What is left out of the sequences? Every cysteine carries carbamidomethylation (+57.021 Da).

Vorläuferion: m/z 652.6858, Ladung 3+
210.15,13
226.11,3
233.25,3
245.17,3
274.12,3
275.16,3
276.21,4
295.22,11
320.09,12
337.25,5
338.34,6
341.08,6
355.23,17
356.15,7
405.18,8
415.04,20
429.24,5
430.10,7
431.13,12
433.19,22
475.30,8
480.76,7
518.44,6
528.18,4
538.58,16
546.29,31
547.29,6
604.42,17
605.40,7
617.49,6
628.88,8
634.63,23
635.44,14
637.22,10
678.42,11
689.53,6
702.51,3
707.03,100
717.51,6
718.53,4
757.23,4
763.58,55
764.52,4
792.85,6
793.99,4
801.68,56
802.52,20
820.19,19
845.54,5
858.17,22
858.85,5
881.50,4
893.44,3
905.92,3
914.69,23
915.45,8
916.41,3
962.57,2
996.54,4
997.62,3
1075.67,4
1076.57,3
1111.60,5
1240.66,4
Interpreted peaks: 275.16 y2, 337.25 b3-H2O, 355.23 b3, 475.30 y4, 480.76 y8 2+, 538.58 y9 2+, 604.42 y5, 605.40 y5 isotope, 717.51 y6, 801.68 y13 2+, 845.54 y7, 858.17 y14 2+, 881.50 b7, 914.69 y15 2+, 996.54 b8, 1075.67 y9, 1076.57 y9 isotope, 1111.60 b9
Candidate: KLLPQWDDDQIESLKK (99%)
PTMs: none
Elemental formula: C88H142N22O28
Calculated mass: 1955.0364 Da
Mass error: -0.4 ppm
Share of listed intensity explained: 29%
Cleavages seen: 10 of 15
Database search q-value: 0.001
Protein: Actin-like protein ARP9 (ARP9, Q05123)
Protein positions: 200-215
Protein's organism: Saccharomyces cerevisiae
Observed mass: 1955.036 Da
Residues whose order the peaks leave open: P4-D7, S13-L14

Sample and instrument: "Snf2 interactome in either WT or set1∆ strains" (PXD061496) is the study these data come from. In terms of species, the sample is from Saccharomyces cerevisiae. Protease for the digest: trypsin. The instrument was Orbitrap Fusion. Fragment tolerance: 0.5 m/z.